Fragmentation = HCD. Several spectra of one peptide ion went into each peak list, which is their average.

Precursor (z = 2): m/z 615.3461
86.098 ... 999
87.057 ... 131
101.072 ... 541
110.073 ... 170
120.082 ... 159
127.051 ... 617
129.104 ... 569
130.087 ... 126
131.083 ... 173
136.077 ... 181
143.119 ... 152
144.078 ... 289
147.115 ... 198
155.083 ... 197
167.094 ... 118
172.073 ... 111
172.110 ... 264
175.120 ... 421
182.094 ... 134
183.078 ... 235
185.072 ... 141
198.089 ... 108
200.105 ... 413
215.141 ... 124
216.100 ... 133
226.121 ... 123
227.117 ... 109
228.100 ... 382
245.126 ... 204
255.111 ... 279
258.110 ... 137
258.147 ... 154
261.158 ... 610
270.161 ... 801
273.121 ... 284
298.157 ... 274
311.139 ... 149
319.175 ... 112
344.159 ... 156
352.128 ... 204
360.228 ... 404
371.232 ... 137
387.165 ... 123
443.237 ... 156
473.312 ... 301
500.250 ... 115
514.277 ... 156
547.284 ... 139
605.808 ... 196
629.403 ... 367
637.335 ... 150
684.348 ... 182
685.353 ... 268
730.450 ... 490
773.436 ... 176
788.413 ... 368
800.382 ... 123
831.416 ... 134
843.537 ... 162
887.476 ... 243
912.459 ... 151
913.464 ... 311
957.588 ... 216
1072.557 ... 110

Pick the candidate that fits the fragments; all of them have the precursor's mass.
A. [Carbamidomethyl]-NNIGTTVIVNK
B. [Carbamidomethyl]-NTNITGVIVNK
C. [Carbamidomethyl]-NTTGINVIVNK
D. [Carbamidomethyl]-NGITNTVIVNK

Option B: [Carbamidomethyl]-NTNITGVIVNK.

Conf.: near certain, 99%
Marked peaks:
ion	m/z
imm. L/I	86.098
imm. N	87.057
y1-18	129.104
y1-17	130.087
a1	144.078
y1	147.115
b1	172.073
a2	245.126
b2-18	255.111
TGV internal	258.147
y2	261.158
b2	273.121
y3	360.228
ITGV internal	371.232
b3	387.165
y4	473.312
b4	500.250
y6	629.403
y7	730.450
y8	843.537
y9	957.588